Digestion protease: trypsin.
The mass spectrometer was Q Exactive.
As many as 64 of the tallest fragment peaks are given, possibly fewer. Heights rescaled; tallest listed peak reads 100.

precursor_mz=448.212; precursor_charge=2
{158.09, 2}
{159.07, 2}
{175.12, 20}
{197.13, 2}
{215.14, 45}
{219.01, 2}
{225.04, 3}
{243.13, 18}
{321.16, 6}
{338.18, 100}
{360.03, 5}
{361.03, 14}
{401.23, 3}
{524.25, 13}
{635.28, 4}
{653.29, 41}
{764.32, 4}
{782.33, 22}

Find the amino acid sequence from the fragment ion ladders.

The neutral mass is 894.409 Da for the 2+ precursor at m/z 448.212.

y ions read from the C-terminal end; the starting point is water plus a proton (19.018):
y1 175.12: +156.10 = R
y2 338.18: +163.06 = Y
y(n) 524.25: +186.07 = a gap that fits W, or A + D, or E + G (order open)
y(n) 653.29: +129.04 = E
y(n) 782.33: +129.04 = E
How far from the last y ion to MH+? 113.09 = L/I

Reading, N- to C-terminus: LEE[186.07]YR (unresolved stretches are given as masses). L stands for leucine or isoleucine, which have the same mass.

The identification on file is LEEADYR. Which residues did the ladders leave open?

The gap of 186.07 is AD, calculated 186.064.
Total: 894.408 Da calculated, 894.409 Da from the precursor.

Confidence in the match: 99%
Explained peaks:
y1-NH3+: 158.09
y1+: 175.12
a2+: 215.14
b2+: 243.13
y2-NH3+: 321.16
y2+: 338.18
y4+: 524.25
y5-H2O+: 635.28
y5+: 653.29
y6-H2O+: 764.32
y6+: 782.33